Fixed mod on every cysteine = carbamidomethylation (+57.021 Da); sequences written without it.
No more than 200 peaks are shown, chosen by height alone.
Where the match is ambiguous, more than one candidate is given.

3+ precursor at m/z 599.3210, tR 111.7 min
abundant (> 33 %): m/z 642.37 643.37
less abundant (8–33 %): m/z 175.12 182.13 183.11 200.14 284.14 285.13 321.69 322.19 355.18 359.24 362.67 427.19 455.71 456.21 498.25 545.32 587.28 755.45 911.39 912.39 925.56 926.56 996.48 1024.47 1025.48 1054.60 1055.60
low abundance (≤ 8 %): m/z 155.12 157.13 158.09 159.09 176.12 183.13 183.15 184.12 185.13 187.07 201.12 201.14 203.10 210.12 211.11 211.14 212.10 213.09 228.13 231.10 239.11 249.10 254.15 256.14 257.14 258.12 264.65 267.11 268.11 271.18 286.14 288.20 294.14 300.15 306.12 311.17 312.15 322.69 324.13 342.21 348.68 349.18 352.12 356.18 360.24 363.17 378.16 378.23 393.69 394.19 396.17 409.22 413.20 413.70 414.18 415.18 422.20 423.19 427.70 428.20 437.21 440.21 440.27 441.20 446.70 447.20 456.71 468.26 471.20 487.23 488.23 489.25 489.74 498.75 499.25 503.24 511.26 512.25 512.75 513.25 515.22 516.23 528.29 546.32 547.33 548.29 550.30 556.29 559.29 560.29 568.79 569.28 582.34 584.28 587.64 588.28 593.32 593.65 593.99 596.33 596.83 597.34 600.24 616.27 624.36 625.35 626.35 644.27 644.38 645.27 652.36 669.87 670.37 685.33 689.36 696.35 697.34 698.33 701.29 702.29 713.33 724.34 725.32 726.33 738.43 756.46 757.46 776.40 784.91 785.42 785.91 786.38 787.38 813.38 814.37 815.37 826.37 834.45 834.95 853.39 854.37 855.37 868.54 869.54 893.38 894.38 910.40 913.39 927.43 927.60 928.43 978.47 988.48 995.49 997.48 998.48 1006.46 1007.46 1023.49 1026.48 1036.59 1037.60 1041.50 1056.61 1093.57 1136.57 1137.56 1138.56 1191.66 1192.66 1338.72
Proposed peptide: QVTEFHEGILPWALR
Conf.: near certain, 99%
Precursor mass error: -0.3 ppm; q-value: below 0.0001; Protein's organism: Ruegeria pomeroyi; Measured neutral mass: 1794.941 Da; Stretches of unproven order: T3-E4
Explained peaks: 157.13 internal AL-CO | 158.09 y1-NH3 | 159.09 W immonium | 175.12 y1 | 176.12 y1 isotope | 183.11 internal VT-H2O | 183.15 internal LP-CO | 184.12 internal VT-H2O isotope | 185.13 internal AL | 187.07 internal EG | 200.14 a2 | 201.12 internal VT | 201.14 a2 isotope | 203.10 internal TE-CO | 210.12 b2-H2O | 211.11 b2-NH3 | 211.14 internal LP | 213.09 internal TE-H2O | 228.13 b2 | 231.10 internal TE | 239.11 internal HE-CO | 249.10 internal HE-H2O | 256.14 internal PW-CO | 257.14 internal FH-CO | 258.12 internal WA | 264.65 y4-NH3++ | 267.11 internal HE | 271.18 y2-NH3 | 284.14 internal PW | 285.13 internal FH | 286.14 internal FH isotope | 288.20 y2 | 300.15 internal EGI | 306.12 internal HEG-H2O | 311.17 b3-H2O | 312.15 b3-NH3 | 321.69 y5++ | 322.19 y5++ isotope | 322.69 y5++ 2nd isotope | 324.13 internal HEG | 342.21 y3-NH3 | 355.18 internal PWA | 356.18 internal PWA isotope | 359.24 y3 | 360.24 y3 isotope | 362.67 b6-H2O++ | 363.17 b6-H2O++ isotope | 378.16 internal TEF | 378.23 y6++ | 414.18 internal EFH | 415.18 internal EFH isotope | 427.19 b7-H2O++ | 427.70 b7-H2O++ isotope | 428.20 b7-H2O++ 2nd isotope | 437.21 internal HEGI | 440.21 b4-H2O | 441.20 b4-NH3 | 455.71 b8-H2O++ | 456.21 b8-H2O++ isotope | 456.71 b8-H2O++ 2nd isotope | 468.26 internal LPWA | 471.20 internal FHEG | 512.25 b9-H2O++ | 512.75 b9-H2O++ isotope | 513.25 b9-H2O++ 2nd isotope | 515.22 internal TEFH | 516.23 internal TEFH isotope | 528.29 y4-NH3 | 545.32 y4 | 546.32 y4 isotope | 547.33 y4 2nd isotope | 568.79 b10-H2O++ | 569.28 b10-NH3++ | 587.28 b5-H2O | 588.28 b5-H2O isotope | 593.32 precursor-H2O+++ | 593.65 precursor-H2O+++ isotope | 593.99 precursor-H2O+++ 2nd isotope | 596.33 y10++ | 596.83 y10++ isotope | 597.34 y10++ 2nd isotope | 625.35 y5-NH3 | 626.35 y5-NH3 isotope | 642.37 y5 | 643.37 y5 isotope | 644.38 y5 2nd isotope | 669.87 y11++ | 670.37 y11++ isotope | 724.34 b6-H2O | 725.32 b6-NH3 | 726.33 b6-NH3 isotope | 738.43 y6-NH3 | 755.45 y6 | 756.46 y6 isotope | 757.46 y6 2nd isotope | 776.40 y13-NH3++ | 784.91 y13++ | 785.42 y13++ isotope | 785.91 y13++ 2nd isotope | 834.45 y14++ | 834.95 y14++ isotope | 853.39 b7-H2O | 854.37 b7-NH3 | 855.37 b7-NH3 isotope | 868.54 y7 | 869.54 y7 isotope | 910.40 b8-H2O | 911.39 b8-NH3 | 912.39 b8-NH3 isotope | 913.39 b8-NH3 2nd isotope | 925.56 y8 | 926.56 y8 isotope | 1023.49 b9-H2O | 1024.47 b9-NH3 | 1025.48 b9-NH3 isotope | 1026.48 b9-NH3 2nd isotope | 1036.59 y9-H2O | 1037.60 y9-H2O isotope | 1041.50 b9 | 1054.60 y9 | 1055.60 y9 isotope | 1056.61 y9 2nd isotope | 1136.57 b10-H2O | 1137.56 b10-NH3 | 1138.56 b10-NH3 isotope | 1191.66 y10 | 1192.66 y10 isotope

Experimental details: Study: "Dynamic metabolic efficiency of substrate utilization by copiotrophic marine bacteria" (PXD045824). Species listed for the study: Alteromonas macleodii and Ruegeria pomeroyi DSS-3. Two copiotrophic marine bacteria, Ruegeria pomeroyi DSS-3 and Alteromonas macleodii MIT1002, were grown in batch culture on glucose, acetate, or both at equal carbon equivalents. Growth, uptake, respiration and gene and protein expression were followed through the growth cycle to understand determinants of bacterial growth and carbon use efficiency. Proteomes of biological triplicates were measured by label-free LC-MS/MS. Sample details: strain: DSS-3; material: cells; medium: acetate. The protease here was trypsin. Recorded on Orbitrap Fusion.